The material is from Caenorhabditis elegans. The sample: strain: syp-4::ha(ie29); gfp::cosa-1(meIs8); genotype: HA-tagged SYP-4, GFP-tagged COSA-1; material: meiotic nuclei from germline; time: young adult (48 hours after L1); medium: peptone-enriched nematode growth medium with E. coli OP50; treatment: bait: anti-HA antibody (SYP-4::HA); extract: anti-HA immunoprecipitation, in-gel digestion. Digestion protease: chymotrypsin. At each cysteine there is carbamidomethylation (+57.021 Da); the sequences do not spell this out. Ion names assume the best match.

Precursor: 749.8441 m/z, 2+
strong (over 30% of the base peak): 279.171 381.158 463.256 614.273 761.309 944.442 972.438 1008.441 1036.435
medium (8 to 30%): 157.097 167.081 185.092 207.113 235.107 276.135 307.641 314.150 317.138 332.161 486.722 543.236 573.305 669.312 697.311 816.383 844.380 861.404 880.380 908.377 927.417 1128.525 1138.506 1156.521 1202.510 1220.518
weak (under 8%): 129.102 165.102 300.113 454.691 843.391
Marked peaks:
279.171  y2
463.256  y4
317.138  b2
543.236  b4
614.273  b5
761.309  b6
381.158  b6++
908.377  b7
454.691  b7++
1036.435  b8
1220.518  b10
573.305  y5-H2O
300.113  b2-NH3
697.311  b6-CH4SO
844.380  b7-CH4SO
972.438  b8-CH4SO
1156.521  b10-CH4SO
1202.510  b10-H2O
880.380  a7
1008.441  a8
157.097  int. PS-CO
167.081  int. PS-H2O
185.092  int. PS
207.113  int. SF-CO
235.107  int. SF
276.135  int. FQ
314.150  int. PSF-H2O
332.161  int. PSF
Plausible peptides:
#1 RCPEAM[Oxidation]FQPSFL (99%)
PTMs: oxidation on M6
Molecular formula: C66H99N17O19S2
Species: Caenorhabditis elegans
Neutral mass: 1497.674 Da